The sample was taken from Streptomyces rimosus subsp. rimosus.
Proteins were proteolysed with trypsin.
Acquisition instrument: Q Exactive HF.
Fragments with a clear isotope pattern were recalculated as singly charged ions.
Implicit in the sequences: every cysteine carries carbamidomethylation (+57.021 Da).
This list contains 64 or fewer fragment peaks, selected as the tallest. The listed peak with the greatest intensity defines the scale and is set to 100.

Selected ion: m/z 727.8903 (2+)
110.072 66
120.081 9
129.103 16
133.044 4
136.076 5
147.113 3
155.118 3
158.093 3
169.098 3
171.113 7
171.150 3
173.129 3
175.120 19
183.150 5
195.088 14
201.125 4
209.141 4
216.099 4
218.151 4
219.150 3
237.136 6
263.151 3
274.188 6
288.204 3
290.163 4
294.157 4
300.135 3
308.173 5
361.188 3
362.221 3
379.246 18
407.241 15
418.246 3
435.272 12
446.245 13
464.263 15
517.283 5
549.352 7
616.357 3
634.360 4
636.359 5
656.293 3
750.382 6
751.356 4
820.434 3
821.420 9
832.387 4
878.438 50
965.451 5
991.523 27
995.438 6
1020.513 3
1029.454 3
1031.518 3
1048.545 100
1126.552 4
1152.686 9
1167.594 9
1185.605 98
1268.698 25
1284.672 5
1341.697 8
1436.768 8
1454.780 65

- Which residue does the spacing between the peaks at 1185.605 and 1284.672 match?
  Observed difference: 99.067. Matching residue: valine (V). Residue mass: 99.068.

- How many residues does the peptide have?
  It contains 14 residues.

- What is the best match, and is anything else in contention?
  LGVHGLGADAEFLR, probability 99%

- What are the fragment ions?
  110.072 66 imm H
120.081 9 imm F
129.103 16 unassigned
133.044 4 unassigned
136.076 5 unassigned
147.113 3 unassigned
155.118 3 unassigned
158.093 3 y1-NH3
169.098 3 unassigned
171.113 7 b2
171.150 3 unassigned
173.129 3 unassigned
175.120 19 y1
183.150 5 unassigned
195.088 14 int HG
201.125 4 unassigned
209.141 4 int VH-CO
216.099 4 unassigned
218.151 4 unassigned
219.150 3 unassigned
237.136 6 int VH
263.151 3 unassigned
274.188 6 unassigned
288.204 3 y2
290.163 4 unassigned
294.157 4 int GVH
300.135 3 unassigned
308.173 5 int HGL
361.188 3 unassigned
362.221 3 unassigned
379.246 18 a4
407.241 15 b4
418.246 3 y3-NH3
435.272 12 y3
446.245 13 unassigned
464.263 15 b5
517.283 5 unassigned
549.352 7 unassigned
616.357 3 b7-H2O
634.360 4 unassigned
636.359 5 unassigned
656.293 3 unassigned
750.382 6 y6
751.356 4 unassigned
820.434 3 b9
821.420 9 y7
832.387 4 unassigned
878.438 50 y8
965.451 5 unassigned
991.523 27 y9
995.438 6 unassigned
1020.513 3 b11
1029.454 3 unassigned
1031.518 3 y10-NH3
1048.545 100 y10
1126.552 4 unassigned
1152.686 9 unassigned
1167.594 9 b12
1185.605 98 y11
1268.698 25 unassigned
1284.672 5 y12
1341.697 8 y13
1436.768 8 unassigned
1454.780 65 p